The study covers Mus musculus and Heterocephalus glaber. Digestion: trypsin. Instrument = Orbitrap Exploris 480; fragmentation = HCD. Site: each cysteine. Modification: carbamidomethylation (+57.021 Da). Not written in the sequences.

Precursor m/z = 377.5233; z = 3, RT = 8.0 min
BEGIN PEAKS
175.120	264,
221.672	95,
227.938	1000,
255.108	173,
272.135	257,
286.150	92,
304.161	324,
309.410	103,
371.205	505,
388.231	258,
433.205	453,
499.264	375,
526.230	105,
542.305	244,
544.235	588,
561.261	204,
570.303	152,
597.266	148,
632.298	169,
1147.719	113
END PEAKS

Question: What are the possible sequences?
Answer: DRVQAQEER (secure)

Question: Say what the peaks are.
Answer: y1 at 175.120, b2-NH3 at 255.108, b2 at 272.135, y2-H2O at 286.150, y2 at 304.161, b3 at 371.205, y3 at 433.205, b4 at 499.264, a5 at 542.305, y4-NH3 at 544.235, y4 at 561.261, b5 at 570.303, y5 at 632.298

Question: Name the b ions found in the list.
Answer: b2, b3, b4 and b5.

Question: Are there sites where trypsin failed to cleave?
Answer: Missed cleavages: 1; C-terminal to R2.